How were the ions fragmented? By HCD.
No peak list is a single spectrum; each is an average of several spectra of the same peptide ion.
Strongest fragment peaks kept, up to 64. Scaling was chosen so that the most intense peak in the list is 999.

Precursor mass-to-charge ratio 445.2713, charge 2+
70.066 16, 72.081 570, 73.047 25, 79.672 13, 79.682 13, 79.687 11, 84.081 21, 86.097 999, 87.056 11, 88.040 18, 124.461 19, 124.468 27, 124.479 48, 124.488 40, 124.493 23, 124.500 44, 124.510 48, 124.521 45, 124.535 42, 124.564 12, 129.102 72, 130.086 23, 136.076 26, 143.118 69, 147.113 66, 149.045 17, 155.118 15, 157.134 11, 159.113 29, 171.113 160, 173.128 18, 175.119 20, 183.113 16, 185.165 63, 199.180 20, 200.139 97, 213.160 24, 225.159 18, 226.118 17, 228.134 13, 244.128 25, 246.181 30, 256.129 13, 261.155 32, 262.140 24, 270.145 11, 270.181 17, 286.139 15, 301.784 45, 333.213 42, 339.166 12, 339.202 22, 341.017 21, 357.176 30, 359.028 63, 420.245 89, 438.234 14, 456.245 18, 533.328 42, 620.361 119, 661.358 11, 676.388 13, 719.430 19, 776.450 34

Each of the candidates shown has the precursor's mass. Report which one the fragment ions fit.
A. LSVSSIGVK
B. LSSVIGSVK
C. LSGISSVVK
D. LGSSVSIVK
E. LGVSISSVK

It is E, LGVSISSVK. The b and y ion matches total 3 for A, 4 for B, 3 for C, 5 for D and 10 for E.

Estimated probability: 99%
Fragment annotation:
72.08 immonium V
84.08 immonium K-NH3
86.10 immonium L/I
129.10 y1-H2O
130.09 y1-NH3
143.12 a2
147.11 y1
171.11 b2
226.12 internal GVS-H2O
244.13 internal GVS
246.18 y2
270.18 b3
333.21 y3
339.20 b4-H2O
420.25 y4
533.33 y5
620.36 y6
719.43 y7
776.45 y8